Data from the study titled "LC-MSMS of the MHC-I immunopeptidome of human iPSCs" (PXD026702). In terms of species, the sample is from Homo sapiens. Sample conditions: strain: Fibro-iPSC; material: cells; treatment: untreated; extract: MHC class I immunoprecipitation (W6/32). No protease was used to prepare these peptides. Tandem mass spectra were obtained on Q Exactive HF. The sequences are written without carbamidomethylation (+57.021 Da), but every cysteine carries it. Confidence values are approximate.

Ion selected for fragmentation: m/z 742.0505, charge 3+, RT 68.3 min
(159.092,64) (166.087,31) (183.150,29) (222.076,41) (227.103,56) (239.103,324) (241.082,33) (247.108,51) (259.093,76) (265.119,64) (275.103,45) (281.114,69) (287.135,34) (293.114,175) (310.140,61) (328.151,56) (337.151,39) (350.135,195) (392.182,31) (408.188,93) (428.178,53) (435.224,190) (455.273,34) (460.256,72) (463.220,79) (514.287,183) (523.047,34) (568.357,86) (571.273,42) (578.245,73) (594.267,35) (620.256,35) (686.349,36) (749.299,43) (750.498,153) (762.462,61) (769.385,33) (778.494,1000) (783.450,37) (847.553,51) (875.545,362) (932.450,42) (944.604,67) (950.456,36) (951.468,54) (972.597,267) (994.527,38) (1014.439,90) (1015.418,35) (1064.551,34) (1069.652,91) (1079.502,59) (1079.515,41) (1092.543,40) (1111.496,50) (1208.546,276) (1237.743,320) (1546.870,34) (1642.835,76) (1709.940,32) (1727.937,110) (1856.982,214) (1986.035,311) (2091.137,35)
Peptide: GIQRIPLPPPPAPETYEEYG
Chance of being right: 0.99
Modified residues: none
Bond coverage: 10 of 19
Species: Homo sapiens
Order not shown by the fragments: G1-R4, P6-L7, P11-A12, P13-Y16, Y19-G20
Ions assigned:
(159.092,64)[unknown] (166.087,31)[unknown] (183.150,29)[unknown] (222.076,41)[unknown] (227.103,56)[int PE] (239.103,324)[y2+] (241.082,33)[int EE-H2O] (247.108,51)[int TY-H2O] (259.093,76)[int EE] (265.119,64)[int TY] (275.103,45)[int YE-H2O] (281.114,69)[unknown] (287.135,34)[unknown] (293.114,175)[int YE] (310.140,61)[int PET-H2O] (328.151,56)[int PET] (337.151,39)[unknown] (350.135,195)[y3-H2O+] (392.182,31)[unknown] (408.188,93)[unknown] (428.178,53)[unknown] (435.224,190)[unknown] (455.273,34)[b4+] (460.256,72)[int PPPPA] (463.220,79)[unknown] (514.287,183)[unknown] (523.047,34)[unknown] (568.357,86)[b5+] (571.273,42)[unknown] (578.245,73)[unknown] (594.267,35)[unknown] (620.256,35)[int PETYE] (686.349,36)[unknown] (749.299,43)[int PETYEE] (750.498,153)[a7+] (762.462,61)[unknown] (769.385,33)[unknown] (778.494,1000)[b7+] (783.450,37)[unknown] (847.553,51)[a8+] (875.545,362)[b8+] (932.450,42)[unknown] (944.604,67)[a9+] (950.456,36)[unknown] (951.468,54)[unknown] (972.597,267)[b9+] (994.527,38)[unknown] (1014.439,90)[unknown] (1015.418,35)[unknown] (1064.551,34)[unknown] (1069.652,91)[b10+] (1079.502,59)[unknown] (1079.515,41)[unknown] (1092.543,40)[unknown] (1111.496,50)[unknown] (1208.546,276)[unknown] (1237.743,320)[b12+] (1546.870,34)[b15-H2O+] (1642.835,76)[unknown] (1709.940,32)[b16-H2O+] (1727.937,110)[b16+] (1856.982,214)[b17+] (1986.035,311)[b18+] (2091.137,35)[unknown]